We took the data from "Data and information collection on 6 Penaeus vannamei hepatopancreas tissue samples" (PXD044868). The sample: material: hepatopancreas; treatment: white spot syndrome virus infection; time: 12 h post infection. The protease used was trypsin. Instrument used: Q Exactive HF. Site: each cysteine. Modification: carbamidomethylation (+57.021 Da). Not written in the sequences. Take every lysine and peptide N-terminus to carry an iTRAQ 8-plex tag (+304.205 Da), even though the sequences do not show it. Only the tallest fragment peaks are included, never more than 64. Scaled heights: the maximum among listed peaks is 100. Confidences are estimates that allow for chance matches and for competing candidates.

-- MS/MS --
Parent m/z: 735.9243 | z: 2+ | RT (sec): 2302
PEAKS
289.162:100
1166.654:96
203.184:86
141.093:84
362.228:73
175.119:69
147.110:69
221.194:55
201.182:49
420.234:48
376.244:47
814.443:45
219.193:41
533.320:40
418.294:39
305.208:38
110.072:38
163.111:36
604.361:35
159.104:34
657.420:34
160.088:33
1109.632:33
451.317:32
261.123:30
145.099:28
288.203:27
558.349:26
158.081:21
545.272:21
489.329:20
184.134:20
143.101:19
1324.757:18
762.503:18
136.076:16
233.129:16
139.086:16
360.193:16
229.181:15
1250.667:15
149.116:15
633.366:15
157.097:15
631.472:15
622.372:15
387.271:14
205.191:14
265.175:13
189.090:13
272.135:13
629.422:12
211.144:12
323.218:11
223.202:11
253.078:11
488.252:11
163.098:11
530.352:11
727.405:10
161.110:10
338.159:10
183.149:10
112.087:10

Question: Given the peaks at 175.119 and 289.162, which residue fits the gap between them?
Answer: Spacing 114.043 -> asparagine (N), residue mass 114.043.

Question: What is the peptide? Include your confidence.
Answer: GPVVPIISDNR
Estimated confidence: 0.90

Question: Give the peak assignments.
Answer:
immonium R-NH3: 112.087
y1: 175.119
y2-NH3: 272.135
y2: 289.162
b1: 362.228
a3: 530.352
b3: 558.349
b4: 657.420
y7: 814.443
y10: 1109.632